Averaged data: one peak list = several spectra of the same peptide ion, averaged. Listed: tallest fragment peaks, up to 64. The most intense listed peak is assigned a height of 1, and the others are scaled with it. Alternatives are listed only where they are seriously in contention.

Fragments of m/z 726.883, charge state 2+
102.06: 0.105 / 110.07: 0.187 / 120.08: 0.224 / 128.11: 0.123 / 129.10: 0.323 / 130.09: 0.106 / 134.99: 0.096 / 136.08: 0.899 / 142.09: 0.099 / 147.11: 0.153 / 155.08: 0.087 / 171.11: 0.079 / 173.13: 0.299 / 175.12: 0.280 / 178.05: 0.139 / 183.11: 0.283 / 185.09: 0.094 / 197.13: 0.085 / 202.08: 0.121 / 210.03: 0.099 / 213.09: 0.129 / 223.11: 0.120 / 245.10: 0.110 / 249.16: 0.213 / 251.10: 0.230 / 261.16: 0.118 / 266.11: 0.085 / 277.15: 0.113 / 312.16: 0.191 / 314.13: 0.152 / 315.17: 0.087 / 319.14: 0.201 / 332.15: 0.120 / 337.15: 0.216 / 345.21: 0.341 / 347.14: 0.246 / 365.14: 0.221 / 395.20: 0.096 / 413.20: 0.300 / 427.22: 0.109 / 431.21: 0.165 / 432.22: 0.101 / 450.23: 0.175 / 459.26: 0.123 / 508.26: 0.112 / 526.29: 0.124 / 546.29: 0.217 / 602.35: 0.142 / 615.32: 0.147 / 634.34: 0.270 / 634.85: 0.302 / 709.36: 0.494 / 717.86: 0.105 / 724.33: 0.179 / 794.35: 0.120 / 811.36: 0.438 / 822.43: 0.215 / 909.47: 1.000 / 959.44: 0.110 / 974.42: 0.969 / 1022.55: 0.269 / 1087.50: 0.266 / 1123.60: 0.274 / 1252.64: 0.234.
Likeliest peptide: VTETISLYSNPTK (prob. 99%)
Modifications: none | Monoisotopic mass: 1451.7508 Da | Intensity explained: 56% | Bonds covered: 10 of 12 | Protein match: Putative lipoprotein AcfD homolog (yghJ, P0CK95) | Protein's organism: Escherichia coli
Annotated peaks:
102.06: 0.105 immonium E / 110.07: 0.187 ? / 120.08: 0.224 ? / 128.11: 0.123 ? / 129.10: 0.323 y(1)-H2O / 130.09: 0.106 y(1)-NH3 / 134.99: 0.096 ? / 136.08: 0.899 immonium Y / 142.09: 0.099 ? / 147.11: 0.153 y(1) / 155.08: 0.087 ? / 171.11: 0.079 ? / 173.13: 0.299 a(2) / 175.12: 0.280 ? / 178.05: 0.139 ? / 183.11: 0.283 b(2)-H2O / 185.09: 0.094 ? / 197.13: 0.085 ? / 202.08: 0.121 int(SN) / 210.03: 0.099 ? / 213.09: 0.129 ? / 223.11: 0.120 int(YS-CO) / 245.10: 0.110 ? / 249.16: 0.213 int(LY-CO) / 251.10: 0.230 int(YS) / 261.16: 0.118 ? / 266.11: 0.085 ? / 277.15: 0.113 int(LY) / 312.16: 0.191 b(3)-H2O / 314.13: 0.152 int(TET-H2O) / 315.17: 0.087 ? / 319.14: 0.201 ? / 332.15: 0.120 int(TET) / 337.15: 0.216 ? / 345.21: 0.341 y(3) / 347.14: 0.246 int(YSN-H2O) / 365.14: 0.221 int(YSN) / 395.20: 0.096 ? / 413.20: 0.300 b(4)-H2O / 427.22: 0.109 ? / 431.21: 0.165 b(4) / 432.22: 0.101 b(4) isotope / 450.23: 0.175 ? / 459.26: 0.123 y(4) / 508.26: 0.112 ? / 526.29: 0.124 b(5)-H2O / 546.29: 0.217 y(5) / 602.35: 0.142 ? / 615.32: 0.147 ? / 634.34: 0.270 ? / 634.85: 0.302 ? / 709.36: 0.494 y(6) / 717.86: 0.105 ? / 724.33: 0.179 ? / 794.35: 0.120 ? / 811.36: 0.438 ? / 822.43: 0.215 y(7) / 909.47: 1.000 y(8) / 959.44: 0.110 ? / 974.42: 0.969 ? / 1022.55: 0.269 y(9) / 1087.50: 0.266 ? / 1123.60: 0.274 y(10) / 1252.64: 0.234 y(11).

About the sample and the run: The sample was sourced from Escherichia coli. Fragmentation was carried out by HCD.